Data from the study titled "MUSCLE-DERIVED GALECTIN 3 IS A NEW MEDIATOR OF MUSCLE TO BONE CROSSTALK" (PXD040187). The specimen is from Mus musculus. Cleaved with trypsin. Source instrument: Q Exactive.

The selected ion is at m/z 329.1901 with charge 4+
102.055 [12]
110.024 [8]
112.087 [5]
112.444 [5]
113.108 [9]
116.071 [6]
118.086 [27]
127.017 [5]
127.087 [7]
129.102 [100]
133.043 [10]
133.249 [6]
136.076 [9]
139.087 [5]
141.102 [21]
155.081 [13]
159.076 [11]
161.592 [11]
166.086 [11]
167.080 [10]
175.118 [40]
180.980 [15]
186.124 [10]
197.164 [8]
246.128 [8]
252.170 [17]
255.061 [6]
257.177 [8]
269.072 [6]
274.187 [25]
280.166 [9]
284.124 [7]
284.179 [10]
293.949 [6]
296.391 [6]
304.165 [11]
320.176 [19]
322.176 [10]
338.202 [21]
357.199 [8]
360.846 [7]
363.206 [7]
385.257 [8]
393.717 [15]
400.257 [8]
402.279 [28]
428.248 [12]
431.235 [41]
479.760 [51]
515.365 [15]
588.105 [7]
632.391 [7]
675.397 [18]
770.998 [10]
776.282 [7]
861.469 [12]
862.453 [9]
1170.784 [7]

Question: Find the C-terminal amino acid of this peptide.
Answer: Arginine [R].

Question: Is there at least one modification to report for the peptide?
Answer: Yes, the peptide has carbamidomethylation on C7.

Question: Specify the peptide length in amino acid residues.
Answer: It contains 11 residues.

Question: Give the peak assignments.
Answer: 175.12 [y1 +R], 274.19 [y2 +V], 402.28 [y3 +K], 515.37 [y4 +L], 675.40 [y5 +C(cam)], 338.20 [y5^2], 861.47 [y7 +GE], 431.24 [y7^2], 479.76 [y8^2 +P], 320.18 [b6^2], 385.26 [y3-NH3], 393.72 [y6-H2O^2], 284.12 [internal PGE], 102.06 [immonium E], 112.09 [immonium R-NH3], 133.04 [immonium C(cam)]

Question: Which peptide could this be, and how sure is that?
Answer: NLKPGEC(cam)LKVR
Estimated confidence: firm

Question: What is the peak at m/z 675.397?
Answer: Assignment for m/z 675.397: y5, i.e. the last 5 residues (CLKVR), charge 1+.

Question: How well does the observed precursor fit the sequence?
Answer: A theoretical m/z of 329.1894 puts the error at +2.1 ppm.

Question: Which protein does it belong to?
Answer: Galectin-1 (Lgals1, P16045), residues 11 to 21.